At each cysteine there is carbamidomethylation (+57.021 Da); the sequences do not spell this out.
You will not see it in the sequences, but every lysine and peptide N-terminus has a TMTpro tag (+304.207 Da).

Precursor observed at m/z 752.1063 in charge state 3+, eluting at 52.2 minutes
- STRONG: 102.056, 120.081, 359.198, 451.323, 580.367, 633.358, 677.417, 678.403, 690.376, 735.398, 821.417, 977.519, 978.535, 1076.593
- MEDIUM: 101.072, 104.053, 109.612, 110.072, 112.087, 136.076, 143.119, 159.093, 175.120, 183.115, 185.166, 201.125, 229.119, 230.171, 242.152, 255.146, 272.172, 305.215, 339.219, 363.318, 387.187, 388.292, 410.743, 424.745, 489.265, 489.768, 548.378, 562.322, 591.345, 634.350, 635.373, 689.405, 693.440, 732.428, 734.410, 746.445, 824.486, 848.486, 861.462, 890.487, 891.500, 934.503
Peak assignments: 101.072 = imm. Q; 102.056 = imm. E; 120.081 = imm. F; 305.215 = intact tag; 387.187 = int(SGIE); 451.323 = y1; 580.367 = y2; 591.345 = b3; 677.417 = y3; 735.398 = b5; 824.486 = y4; 848.486 = b6; 977.519 = b7; 1076.593 = b8
Hits:
  SQASGIEVIQLFPEK: 99%
Molecular formula: C90[13C]14H170N20[15N]4O30; Mass error: +4.6 ppm; Bonds covered: 9 of 14; Protein's organism: Mus musculus; Precursor neutral mass: 2253.297 Da; Stretches of unproven order: S1-A3, S4-G5, I9-L11

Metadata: The biological source of the sample is Mus musculus. Experimental condition: material: medial prefrontal cortex. The peptides result from digestion with trypsin. Tandem mass spectra were obtained on Orbitrap Fusion Lumos.